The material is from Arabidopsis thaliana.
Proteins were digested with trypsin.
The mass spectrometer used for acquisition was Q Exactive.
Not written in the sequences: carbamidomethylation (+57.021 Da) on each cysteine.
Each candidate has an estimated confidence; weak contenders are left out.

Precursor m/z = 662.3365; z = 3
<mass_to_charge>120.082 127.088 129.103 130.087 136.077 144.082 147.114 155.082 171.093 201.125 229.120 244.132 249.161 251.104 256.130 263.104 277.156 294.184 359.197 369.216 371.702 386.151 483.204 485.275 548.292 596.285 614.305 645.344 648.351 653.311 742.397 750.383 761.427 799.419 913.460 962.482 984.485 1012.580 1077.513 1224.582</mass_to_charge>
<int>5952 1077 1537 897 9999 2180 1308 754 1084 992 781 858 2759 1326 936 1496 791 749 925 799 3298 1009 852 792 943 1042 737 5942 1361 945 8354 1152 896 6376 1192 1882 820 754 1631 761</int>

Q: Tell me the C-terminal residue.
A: Residue: lysine (K).

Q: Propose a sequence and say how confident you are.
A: IYSGVAGLFDYGPPGCAIK (prob. 0.99)

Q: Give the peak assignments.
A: 147.114 = y_1+, 548.292 = y_5+, 645.344 = y_6+, 742.397 = y_7+, 371.702 = y_7++, 799.419 = y_8+, 962.482 = y_9+, 1077.513 = y_10+, 1224.582 = y_11+, 277.156 = b_2+, 761.427 = b_8+, 129.103 = y_1-H2O+, 130.087 = y_1-NH3+, 249.161 = a_2+, 127.088 = int. GP-CO, 155.082 = int. GP, 244.132 = int. SGV, 251.104 = int. YS, 263.104 = int. FD, 386.151 = int. PGCA, 483.204 = int. PPGCA, 120.082 = F immonium, 136.077 = Y immonium

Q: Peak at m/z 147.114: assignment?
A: The peak at m/z 147.114 comes from y_1+, that is, the last residue (K), charge 1+.

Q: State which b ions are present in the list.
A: b2 and b8.

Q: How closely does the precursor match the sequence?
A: Computed m/z 662.3328, giving +5.7 ppm error.

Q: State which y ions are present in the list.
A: y1, y5, y6, y7, y8, y9, y10 and y11.